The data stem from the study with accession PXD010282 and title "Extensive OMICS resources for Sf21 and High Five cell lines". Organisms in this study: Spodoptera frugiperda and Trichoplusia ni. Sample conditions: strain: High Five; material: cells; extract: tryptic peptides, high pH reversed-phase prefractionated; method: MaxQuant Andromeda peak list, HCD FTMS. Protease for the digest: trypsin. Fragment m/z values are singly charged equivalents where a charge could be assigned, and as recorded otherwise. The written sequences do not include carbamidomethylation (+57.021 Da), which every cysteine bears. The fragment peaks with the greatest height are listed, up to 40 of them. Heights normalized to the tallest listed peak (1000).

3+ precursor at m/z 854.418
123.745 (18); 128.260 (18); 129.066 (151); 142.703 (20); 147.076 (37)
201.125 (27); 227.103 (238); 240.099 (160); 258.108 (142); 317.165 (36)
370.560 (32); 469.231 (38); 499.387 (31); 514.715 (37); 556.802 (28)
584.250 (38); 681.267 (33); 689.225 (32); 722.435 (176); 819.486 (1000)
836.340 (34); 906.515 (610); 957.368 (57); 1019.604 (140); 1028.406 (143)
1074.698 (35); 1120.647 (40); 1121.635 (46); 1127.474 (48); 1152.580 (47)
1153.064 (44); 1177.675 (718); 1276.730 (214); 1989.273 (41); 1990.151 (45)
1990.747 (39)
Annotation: 201.125 = int(LS) | 227.103 = int(PE) | 240.099 = b2-H2O | 258.108 = b2 | 469.231 = int(PEIE) | 722.435 = y6 | 819.486 = y7 | 906.515 = y8 | 1019.604 = y9 | 1120.647 = y10 | 1152.580 = y21^2 | 1177.675 = y11 | 1276.730 = y12
Putative IDs:
1. EQPEIEDDEEAVGTLSPPSHIIR, 90%
Modifications: none; Formula: C109H173N29O42; Calculated mass: 2560.2293 Da; Intensity explained: 77%; Neutral mass: 2560.232 Da; Order taken from the database: E1-Q2, P3-A11, P18-R23